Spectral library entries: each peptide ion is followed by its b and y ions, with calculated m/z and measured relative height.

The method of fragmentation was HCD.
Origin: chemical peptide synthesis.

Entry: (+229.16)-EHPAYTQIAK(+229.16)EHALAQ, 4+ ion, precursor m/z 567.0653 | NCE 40
m/z 1056.531: 10 = b7
m/z 928.473: 10 = b6
m/z 863.980: 30 = b11^2
m/z 827.425: 30 = b5
m/z 799.459: 40 = b10^2
m/z 664.362: 80 = b4
m/z 636.349: 70 = y15^3
m/z 622.009: 10 = b12^3
m/z 620.830: 10 = b9^2
m/z 593.324: 10 = b3
m/z 585.311: 50 = b8^2
m/z 576.322: 70 = b11^3
m/z 539.294: 10 = y5
m/z 533.308: 80 = b10^3
m/z 528.769: 180 = b7^2
m/z 496.272: 999 = b2
m/z 464.740: 80 = b6^2
m/z 414.216: 140 = b5^2
m/z 359.213: 390 = b1
m/z 332.684: 330 = b4^2
m/z 297.166: 110 = b3^2
m/z 248.639: 90 = b2^2
m/z 218.114: 110 = y2
m/z 147.076: 180 = y1

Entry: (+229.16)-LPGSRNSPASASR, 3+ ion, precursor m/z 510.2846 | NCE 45
m/z 789.385: 210 = y8
m/z 677.867: 40 = b12^2
m/z 675.342: 220 = y7
m/z 634.351: 30 = b11^2
m/z 598.833: 60 = b10^2
m/z 593.800: 240 = y12^2
m/z 588.310: 470 = y6
m/z 584.361: 120 = b4
m/z 555.317: 70 = b9^2
m/z 497.328: 180 = b3
m/z 491.257: 260 = y5
m/z 473.247: 40 = y9^2
m/z 471.272: 160 = b7^2
m/z 427.756: 50 = b6^2
m/z 420.220: 200 = y4
m/z 370.734: 60 = b5^2
m/z 343.254: 669 = b1
m/z 333.188: 60 = y3
m/z 294.659: 70 = y6^2
m/z 262.151: 60 = y2
m/z 175.119: 999 = y1

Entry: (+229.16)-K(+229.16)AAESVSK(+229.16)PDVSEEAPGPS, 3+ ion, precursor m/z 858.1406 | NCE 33
m/z 1488.935: 10 = b8
m/z 1185.660: 100 = b17^2
m/z 1131.677: 10 = b7
m/z 1108.623: 769 = b15^2
m/z 1073.104: 749 = b14^2
m/z 1044.645: 20 = b6
m/z 1008.583: 160 = b13^2
m/z 945.577: 10 = b5
m/z 944.061: 60 = b12^2
m/z 900.545: 90 = b11^2
m/z 857.938: 130 = y15^2
m/z 851.011: 420 = b10^2
m/z 744.971: 280 = b8^2
m/z 729.502: 20 = b3
m/z 658.465: 20 = b2
m/z 587.428: 50 = b1
m/z 566.342: 20 = b7^2
m/z 522.826: 20 = b6^2
m/z 473.292: 30 = b5^2
m/z 429.776: 30 = b4^2
m/z 428.214: 90 = y5
m/z 365.255: 20 = b3^2
m/z 357.177: 999 = y4
m/z 260.124: 290 = y3
m/z 203.103: 849 = y2

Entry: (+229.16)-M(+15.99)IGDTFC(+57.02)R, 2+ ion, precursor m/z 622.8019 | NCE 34
m/z 1070.485: 20 = b7
m/z 910.454: 70 = b6
m/z 868.398: 160 = y7
m/z 763.386: 70 = b5
m/z 755.314: 160 = y6
m/z 698.293: 20 = y5
m/z 662.338: 200 = b4
m/z 583.266: 999 = y4
m/z 490.290: 40 = b2
m/z 482.218: 50 = y3
m/z 377.206: 120 = b1
m/z 335.150: 40 = y2
m/z 175.119: 290 = y1

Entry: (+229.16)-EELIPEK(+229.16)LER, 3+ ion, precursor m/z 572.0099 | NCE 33
m/z 1113.683: 20 = y7
m/z 1000.599: 190 = y6
m/z 940.519: 90 = b6
m/z 770.455: 919 = b9^2
m/z 714.424: 400 = b4
m/z 705.934: 160 = b8^2
m/z 678.408: 190 = y9^2
m/z 649.392: 210 = b7^2
m/z 613.887: 230 = y8^2
m/z 601.339: 789 = b3
m/z 557.345: 170 = y7^2
m/z 500.803: 490 = y6^2
m/z 488.255: 300 = b2
m/z 417.246: 30 = y3
m/z 387.755: 629 = y4^2
m/z 359.213: 140 = b1
m/z 304.162: 30 = y2
m/z 175.119: 999 = y1

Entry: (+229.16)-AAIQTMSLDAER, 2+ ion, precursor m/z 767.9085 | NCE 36
m/z 1360.698: 80 = b11
m/z 1234.610: 40 = y11
m/z 1163.573: 30 = y10
m/z 1160.618: 50 = b9
m/z 1050.488: 40 = y9
m/z 932.507: 30 = b7
m/z 922.430: 40 = y8
m/z 845.475: 30 = b6
m/z 821.382: 20 = y7
m/z 714.435: 70 = b5
m/z 613.387: 90 = b4
m/z 603.310: 10 = y5
m/z 490.226: 20 = y4
m/z 485.328: 120 = b3
m/z 375.199: 330 = y3
m/z 372.244: 190 = b2
m/z 304.162: 10 = y2
m/z 301.207: 160 = b1
m/z 175.119: 999 = y1

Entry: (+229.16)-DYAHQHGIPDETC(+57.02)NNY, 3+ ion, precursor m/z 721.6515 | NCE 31
m/z 1151.579: 80 = b8
m/z 1038.495: 30 = b7
m/z 1012.368: 10 = y8
m/z 991.437: 20 = b15^2
m/z 981.474: 30 = b6
m/z 934.415: 60 = b14^2
m/z 877.394: 40 = b13^2
m/z 844.415: 80 = b5
m/z 797.378: 100 = b12^2
m/z 746.855: 240 = b11^2
m/z 716.357: 90 = b4
m/z 682.333: 230 = b10^2
m/z 624.820: 20 = b9^2
m/z 579.298: 60 = b3
m/z 576.293: 999 = b8^2
m/z 519.751: 689 = b7^2
m/z 508.260: 20 = b2
m/z 491.241: 150 = b6^2
m/z 422.711: 60 = b5^2
m/z 410.167: 30 = y3
m/z 358.682: 30 = b4^2
m/z 345.197: 60 = b1
m/z 296.124: 80 = y2
m/z 182.081: 80 = y1

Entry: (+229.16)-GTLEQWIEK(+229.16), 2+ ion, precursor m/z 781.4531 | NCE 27
m/z 1186.631: 320 = b8
m/z 1061.583: 160 = y6
m/z 1057.588: 320 = b7
m/z 944.504: 340 = b6
m/z 932.540: 430 = y5
m/z 804.482: 519 = y4
m/z 758.425: 709 = b5
m/z 630.366: 829 = b4
m/z 618.402: 490 = y3
m/z 505.318: 779 = y2
m/z 501.323: 320 = b3
m/z 388.239: 270 = b2
m/z 376.276: 999 = y1
m/z 287.192: 100 = b1

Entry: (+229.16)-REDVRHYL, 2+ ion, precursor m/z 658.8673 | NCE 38
m/z 931.463: 70 = y7
m/z 885.510: 90 = b5
m/z 802.421: 60 = y6
m/z 729.409: 30 = b4
m/z 687.394: 999 = y5
m/z 630.341: 909 = b3
m/z 593.320: 140 = b7^2
m/z 588.325: 60 = y4
m/z 515.314: 70 = b2
m/z 511.788: 100 = b6^2
m/z 443.259: 200 = b5^2
m/z 432.224: 230 = y3
m/z 386.271: 180 = b1
m/z 295.165: 60 = y2

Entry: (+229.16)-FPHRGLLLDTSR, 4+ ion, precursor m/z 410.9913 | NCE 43
m/z 937.557: 30 = b6
m/z 824.473: 20 = b5
m/z 767.451: 10 = b4
m/z 611.350: 140 = b3
m/z 591.310: 130 = y5
m/z 525.824: 180 = b7^2
m/z 478.226: 869 = y4
m/z 474.291: 150 = b2
m/z 469.282: 799 = b6^2
m/z 412.740: 819 = b5^2
m/z 384.229: 509 = b4^2
m/z 377.239: 779 = b1
m/z 363.199: 999 = y3
m/z 313.190: 20 = b6^3
m/z 306.179: 90 = b3^2
m/z 275.496: 130 = b5^3
m/z 262.151: 410 = y2
m/z 256.489: 370 = b4^3
m/z 175.119: 669 = y1

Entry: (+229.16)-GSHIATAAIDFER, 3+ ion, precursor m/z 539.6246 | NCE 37
m/z 993.500: 150 = y9
m/z 922.463: 180 = y8
m/z 821.415: 120 = y7
m/z 750.378: 150 = y6
m/z 695.404: 20 = b5
m/z 679.341: 100 = y5
m/z 624.367: 50 = b4
m/z 566.257: 110 = y4
m/z 511.283: 999 = b3
m/z 469.766: 30 = b8^2
m/z 451.230: 230 = y3
m/z 398.729: 70 = b6^2
m/z 374.224: 120 = b2
m/z 348.206: 190 = b5^2
m/z 312.687: 200 = b4^2
m/z 304.162: 20 = y2
m/z 287.192: 10 = b1
m/z 256.145: 360 = b3^2
m/z 226.119: 40 = y3^2
m/z 175.119: 180 = y1

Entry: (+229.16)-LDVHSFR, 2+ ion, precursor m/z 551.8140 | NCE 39
m/z 928.509: 110 = b6
m/z 781.441: 110 = b5
m/z 760.374: 190 = y6
m/z 694.409: 210 = b4
m/z 645.347: 729 = y5
m/z 557.350: 539 = b3
m/z 546.278: 90 = y4
m/z 464.758: 30 = b6^2
m/z 458.281: 999 = b2
m/z 409.219: 120 = y3
m/z 391.224: 300 = b5^2
m/z 347.708: 290 = b4^2
m/z 343.254: 150 = b1
m/z 322.187: 90 = y2
m/z 175.119: 679 = y1

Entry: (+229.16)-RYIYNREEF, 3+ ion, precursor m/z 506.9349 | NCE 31
m/z 1133.526: 191 = y8
m/z 970.463: 206 = y7
m/z 857.379: 999 = y6
m/z 694.315: 631 = y5
m/z 580.273: 162 = y4
m/z 470.266: 250 = b5^2
m/z 413.245: 118 = b4^2
m/z 386.271: 59 = b1
m/z 331.713: 147 = b3^2
m/z 275.171: 191 = b2^2
m/z 193.639: 323 = b1^2
m/z 166.086: 573 = y1